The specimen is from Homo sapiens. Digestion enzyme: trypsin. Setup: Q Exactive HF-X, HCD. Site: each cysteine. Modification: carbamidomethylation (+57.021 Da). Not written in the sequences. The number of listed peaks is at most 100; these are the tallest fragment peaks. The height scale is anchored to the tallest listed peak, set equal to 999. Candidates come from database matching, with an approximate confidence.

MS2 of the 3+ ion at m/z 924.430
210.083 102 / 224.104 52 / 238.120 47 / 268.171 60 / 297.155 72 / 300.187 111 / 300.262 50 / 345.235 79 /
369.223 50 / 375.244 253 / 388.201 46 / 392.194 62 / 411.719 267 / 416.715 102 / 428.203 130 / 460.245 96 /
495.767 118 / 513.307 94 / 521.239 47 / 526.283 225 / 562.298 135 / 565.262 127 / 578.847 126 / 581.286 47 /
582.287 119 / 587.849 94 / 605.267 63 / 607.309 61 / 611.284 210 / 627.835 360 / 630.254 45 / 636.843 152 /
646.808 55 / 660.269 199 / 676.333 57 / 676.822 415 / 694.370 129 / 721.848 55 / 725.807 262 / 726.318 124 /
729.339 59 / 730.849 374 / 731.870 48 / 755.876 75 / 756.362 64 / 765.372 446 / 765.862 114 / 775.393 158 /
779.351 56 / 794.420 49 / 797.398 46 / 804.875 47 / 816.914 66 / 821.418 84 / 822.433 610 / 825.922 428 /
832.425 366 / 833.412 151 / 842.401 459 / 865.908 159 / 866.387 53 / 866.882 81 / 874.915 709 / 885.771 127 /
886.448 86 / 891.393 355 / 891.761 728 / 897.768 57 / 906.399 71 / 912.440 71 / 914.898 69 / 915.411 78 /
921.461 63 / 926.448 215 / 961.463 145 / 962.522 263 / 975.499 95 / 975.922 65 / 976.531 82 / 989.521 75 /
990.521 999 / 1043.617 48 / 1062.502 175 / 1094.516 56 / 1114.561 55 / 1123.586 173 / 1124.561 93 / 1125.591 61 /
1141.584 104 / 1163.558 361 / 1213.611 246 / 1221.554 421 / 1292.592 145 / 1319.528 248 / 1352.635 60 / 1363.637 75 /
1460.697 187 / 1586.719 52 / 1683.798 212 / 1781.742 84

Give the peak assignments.
- y2 +SR[+6.0201], 268.171
- y3 +C, 428.203
- y4 +H, 565.262
- y6 +PL, 775.393
- y6(2+), 388.201
- y7 +G, 832.425
- y7(2+), 416.715
- y8 +E, 961.463
- y9 +T, 1062.502
- y10 +T, 1163.558
- y10(2+), 582.287
- y11 +E, 1292.592
- y11(2+), 646.808
- y12 +A, 1363.637
- y13 +P, 1460.697
- y13(2+), 730.849
- y16 +PGS[+79.9663], 1781.742
- y16(2+), 891.393
- b2 +R[+6.0201]H, 300.187
- b4 +PE, 526.283
- b6 +PA, 694.370
- b7 +Q, 822.433
- b7(2+), 411.719
- b8(2+) +P, 460.245
- b9 +A, 990.521
- b9(2+), 495.767
- b15(2+), 804.875
- y13-H2O(2+), 721.848
- y14-H3PO4(2+), 765.372
- y15-H3PO4, 1586.719
- y16-H3PO4, 1683.798
- y16-H3PO4(2+), 842.401
- y18-H3PO4(2+), 926.448
- b12-H3PO4, 1213.611
- b12-H3PO4(2+), 607.309
- b15-H3PO4(2+), 755.876
- b18-H3PO4(2+), 921.461
- a9, 962.522
- prec-H3PO4(3+), 891.761
- int. PAQ, 297.155
- int. PAQPAP, 562.298

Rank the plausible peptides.
R[+6.0201]HPEPAQPAPGS[+79.9663]PAETTEGPLHCSR[+6.0201]
Conf.: 99%
Other contenders: none close

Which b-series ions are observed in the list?
b2, b4, b6, b7, b8, b9 and b15.